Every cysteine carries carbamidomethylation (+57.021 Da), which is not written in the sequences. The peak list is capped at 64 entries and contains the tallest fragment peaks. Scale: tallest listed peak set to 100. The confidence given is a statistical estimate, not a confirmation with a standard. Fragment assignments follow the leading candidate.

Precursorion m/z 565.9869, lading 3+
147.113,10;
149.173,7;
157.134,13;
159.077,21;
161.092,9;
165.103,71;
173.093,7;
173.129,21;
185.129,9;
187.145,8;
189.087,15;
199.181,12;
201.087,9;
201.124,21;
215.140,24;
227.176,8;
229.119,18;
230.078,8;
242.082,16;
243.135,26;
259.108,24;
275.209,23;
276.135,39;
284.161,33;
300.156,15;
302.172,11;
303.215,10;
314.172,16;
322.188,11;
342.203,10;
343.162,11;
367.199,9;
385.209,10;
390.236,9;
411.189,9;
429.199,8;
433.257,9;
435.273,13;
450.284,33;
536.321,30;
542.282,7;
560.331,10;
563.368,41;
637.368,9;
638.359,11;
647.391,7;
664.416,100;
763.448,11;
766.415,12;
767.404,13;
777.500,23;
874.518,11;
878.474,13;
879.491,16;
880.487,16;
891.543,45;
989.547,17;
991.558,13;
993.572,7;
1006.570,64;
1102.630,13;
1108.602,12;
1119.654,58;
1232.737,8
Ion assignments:
147.11 y1
303.22 y2
450.28 y3
563.37 y4
664.42 y5
777.50 y6
891.54 y7
1006.57 y8
1119.65 y9
560.33 y9²⁺
1232.74 y10
276.14 b2
433.26 y3-NH3
647.39 y5-NH3
874.52 y7-NH3
989.55 y8-NH3
1102.63 y9-NH3
259.11 b2-NH3
766.42 b13-H2O²⁺
161.09 int TS-CO
173.13 int SI-CO
187.15 int LT-CO
189.09 int TS
199.18 int IL-CO
201.12 int SI
215.14 int LT
227.18 int IL
229.12 int LD
230.08 int DN
284.16 int TSI-H2O
302.17 int TSI
342.20 int ILD
343.16 int LDN
Peptide: FQTSILDNLTIFRK [99%]
Chemical formula: C78H126N20O22; Calculated monoisotopic mass: 1694.9356 Da; Explained intensity: 62%; Protein match: Cytidylyltransferase (spsF, D5RFG0); Position in protein: 107-120

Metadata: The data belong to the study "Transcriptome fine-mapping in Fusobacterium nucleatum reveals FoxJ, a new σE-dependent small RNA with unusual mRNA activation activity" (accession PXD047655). Derived from Fusobacterium nucleatum subsp. nucleatum ATCC 23726. Conditions of this sample: strain: ATCC 23726; material: cells; genome: NZ_CP028109.1. For digestion, trypsin was used. Mass spectrometer Orbitrap Fusion, fragmentation HCD.